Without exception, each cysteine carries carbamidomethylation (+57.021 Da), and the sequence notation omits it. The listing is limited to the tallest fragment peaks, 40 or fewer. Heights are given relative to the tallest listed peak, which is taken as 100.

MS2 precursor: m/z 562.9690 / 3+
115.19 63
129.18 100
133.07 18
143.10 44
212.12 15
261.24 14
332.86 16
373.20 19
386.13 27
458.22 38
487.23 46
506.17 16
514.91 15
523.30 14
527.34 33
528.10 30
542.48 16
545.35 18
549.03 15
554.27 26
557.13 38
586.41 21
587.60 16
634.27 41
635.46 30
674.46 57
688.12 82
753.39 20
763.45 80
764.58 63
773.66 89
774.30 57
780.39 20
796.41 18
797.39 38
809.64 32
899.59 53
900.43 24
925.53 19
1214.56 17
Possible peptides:
1. (carb)-TEGRVPLKEFTGPGR 35%
Neutral mass: 1685.885 Da
Ion assignments: 386.13 y4; 634.27 y6; 763.45 y7; 514.91 y14 3+; 586.41 b5; 796.41 b7; 527.34 b9 2+; 373.20 y7-H2O 2+; 542.48 y10-H2O 2+; 487.23 y5 or b4; 557.13 prec-H2O 3+

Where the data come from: The sample comes from Methylorubrum extorquens PA1. Sample details: strain: PA1; material: bacterial cells. Digest: trypsin. How were the spectra acquired? On Orbitrap Fusion, using HCD. Expect fragment mass errors of up to 0.5 m/z.